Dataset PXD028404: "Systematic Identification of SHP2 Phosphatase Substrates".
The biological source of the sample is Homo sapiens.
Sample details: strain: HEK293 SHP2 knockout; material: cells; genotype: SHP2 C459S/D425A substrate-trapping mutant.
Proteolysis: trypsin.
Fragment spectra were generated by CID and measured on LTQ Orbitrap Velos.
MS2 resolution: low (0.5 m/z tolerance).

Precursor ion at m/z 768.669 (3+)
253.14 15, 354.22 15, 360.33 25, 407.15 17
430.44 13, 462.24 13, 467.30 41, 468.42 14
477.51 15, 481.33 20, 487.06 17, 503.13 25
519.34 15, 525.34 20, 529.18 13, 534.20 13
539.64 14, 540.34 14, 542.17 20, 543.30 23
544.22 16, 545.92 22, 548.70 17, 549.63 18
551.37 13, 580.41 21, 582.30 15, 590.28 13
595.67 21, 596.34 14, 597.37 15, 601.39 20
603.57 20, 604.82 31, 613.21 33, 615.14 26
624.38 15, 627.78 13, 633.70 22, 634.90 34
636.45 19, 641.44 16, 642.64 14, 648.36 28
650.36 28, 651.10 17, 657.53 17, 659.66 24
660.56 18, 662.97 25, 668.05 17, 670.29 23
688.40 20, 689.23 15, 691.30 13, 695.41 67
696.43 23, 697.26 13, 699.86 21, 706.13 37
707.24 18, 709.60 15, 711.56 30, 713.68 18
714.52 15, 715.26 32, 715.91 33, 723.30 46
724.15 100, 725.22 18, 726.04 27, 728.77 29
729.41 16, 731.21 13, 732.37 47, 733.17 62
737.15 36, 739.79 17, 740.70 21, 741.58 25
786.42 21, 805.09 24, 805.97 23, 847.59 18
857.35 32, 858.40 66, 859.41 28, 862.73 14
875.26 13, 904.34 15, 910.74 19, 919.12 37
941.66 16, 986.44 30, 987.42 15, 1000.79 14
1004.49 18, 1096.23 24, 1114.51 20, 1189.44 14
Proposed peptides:
* TVHDM(ox)EQFGQQQYDIYER via the M+1 peak, probability 85%
Elemental formula: C99H143N27O35S
Theoretical neutral mass: 2301.9961 Da
Matched intensity: 26%
From protein: Plakophilin-4 (PKP4, Q99569)
Location: 357-374
Species: Homo sapiens
Observed mass: 2302.985 Da (M+1 peak)
Residues the ladder does not order: T1-Q7, G9-Q10, Y16-R18
Peaks accounted for:
467.30 → y3
468.42 → y3 isotope
580.41 → y4
650.36 → y10 2+ or b11-H2O 2+
695.41 → y5
696.43 → y5 isotope
723.30 → b12 2+
724.15 → y11 2+
805.09 → b13 2+
857.35 → b7
858.40 → y6
859.41 → y6 isotope
919.12 → b15 2+
986.44 → y7
1004.49 → b8
1114.51 → y8
1189.44 → b10